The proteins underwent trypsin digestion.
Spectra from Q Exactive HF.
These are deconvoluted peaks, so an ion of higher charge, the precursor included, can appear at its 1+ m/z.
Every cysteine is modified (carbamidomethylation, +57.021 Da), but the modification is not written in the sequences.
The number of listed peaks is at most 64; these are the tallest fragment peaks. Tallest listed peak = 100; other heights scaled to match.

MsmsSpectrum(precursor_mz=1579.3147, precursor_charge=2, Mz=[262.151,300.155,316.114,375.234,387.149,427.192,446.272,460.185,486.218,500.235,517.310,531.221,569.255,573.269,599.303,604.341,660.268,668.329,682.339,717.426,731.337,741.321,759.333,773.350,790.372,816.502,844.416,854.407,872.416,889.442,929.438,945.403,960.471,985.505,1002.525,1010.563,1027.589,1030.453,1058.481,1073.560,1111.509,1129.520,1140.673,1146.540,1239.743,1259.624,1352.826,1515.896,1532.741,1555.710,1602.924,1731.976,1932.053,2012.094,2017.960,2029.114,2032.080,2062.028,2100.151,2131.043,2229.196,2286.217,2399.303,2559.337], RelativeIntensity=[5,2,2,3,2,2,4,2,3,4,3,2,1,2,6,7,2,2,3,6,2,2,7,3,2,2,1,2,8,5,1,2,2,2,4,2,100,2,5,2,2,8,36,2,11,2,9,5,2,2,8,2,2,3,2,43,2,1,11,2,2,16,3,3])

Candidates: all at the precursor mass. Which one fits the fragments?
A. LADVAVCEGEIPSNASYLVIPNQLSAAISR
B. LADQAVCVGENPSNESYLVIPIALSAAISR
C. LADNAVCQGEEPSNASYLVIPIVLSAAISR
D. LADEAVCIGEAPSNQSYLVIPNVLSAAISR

The answer is D. Matching b and y ions: 7 for A, 7 for B, 11 for C and 31 for D.

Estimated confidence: 0.99
Peak identities:
262.151: y2
300.155: b3
316.114: int. ADE
375.234: y3
387.149: int. ADEA
427.192: int. PSNQ
446.272: y4
460.185: int. EAVC
500.235: b5
517.310: y5
599.303: b6
604.341: y6
717.426: y7
731.337: a7
741.321: b7-H2O
759.333: b7
816.502: y8
854.407: b8-H2O
872.416: b8
929.438: b9
1010.563: y10-NH3
1027.589: y10
1058.481: b10
1111.509: b11-H2O
1129.520: b11
1140.673: y11
1239.743: y12
1352.826: y13
1515.896: y14
1555.710: b15
1602.924: y15
1932.053: y18
2012.094: y19-NH3
2017.960: b19
2029.114: y19
2100.151: y20
2131.043: b20
2229.196: y21
2286.217: y22
2399.303: y23
2559.337: y24